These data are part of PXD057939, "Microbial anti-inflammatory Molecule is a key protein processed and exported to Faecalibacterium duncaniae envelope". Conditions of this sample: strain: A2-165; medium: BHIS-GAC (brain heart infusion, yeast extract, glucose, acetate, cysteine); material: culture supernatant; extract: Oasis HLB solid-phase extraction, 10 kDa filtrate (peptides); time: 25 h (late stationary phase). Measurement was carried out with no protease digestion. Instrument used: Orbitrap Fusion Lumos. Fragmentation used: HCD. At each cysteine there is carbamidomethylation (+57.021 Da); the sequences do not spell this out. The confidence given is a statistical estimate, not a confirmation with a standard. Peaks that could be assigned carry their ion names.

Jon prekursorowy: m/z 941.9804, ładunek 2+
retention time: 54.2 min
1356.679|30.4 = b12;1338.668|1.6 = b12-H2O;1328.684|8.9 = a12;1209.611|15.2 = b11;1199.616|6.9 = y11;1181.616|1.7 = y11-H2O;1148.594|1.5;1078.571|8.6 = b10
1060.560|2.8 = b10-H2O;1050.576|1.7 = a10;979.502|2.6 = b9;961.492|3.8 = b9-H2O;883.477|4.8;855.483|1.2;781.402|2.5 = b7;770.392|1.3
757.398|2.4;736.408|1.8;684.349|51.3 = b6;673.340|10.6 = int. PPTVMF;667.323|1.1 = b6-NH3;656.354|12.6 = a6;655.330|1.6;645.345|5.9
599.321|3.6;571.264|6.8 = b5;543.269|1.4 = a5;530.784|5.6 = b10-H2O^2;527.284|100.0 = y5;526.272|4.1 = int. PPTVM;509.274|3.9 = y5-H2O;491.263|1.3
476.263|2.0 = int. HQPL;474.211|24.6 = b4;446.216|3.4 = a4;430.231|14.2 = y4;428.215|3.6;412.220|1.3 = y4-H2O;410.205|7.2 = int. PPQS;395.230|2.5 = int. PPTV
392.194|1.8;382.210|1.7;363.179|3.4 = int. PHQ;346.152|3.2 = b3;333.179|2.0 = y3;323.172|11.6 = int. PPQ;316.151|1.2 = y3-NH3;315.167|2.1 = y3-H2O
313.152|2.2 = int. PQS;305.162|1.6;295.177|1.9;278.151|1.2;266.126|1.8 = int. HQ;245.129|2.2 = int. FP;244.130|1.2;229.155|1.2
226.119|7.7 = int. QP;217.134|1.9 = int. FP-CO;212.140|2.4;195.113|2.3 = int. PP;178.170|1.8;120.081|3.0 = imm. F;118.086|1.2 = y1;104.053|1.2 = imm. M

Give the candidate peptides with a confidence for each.
#1 [-17.0265]-QPHQPLPPTVMFPPQSV (prob. 0.99)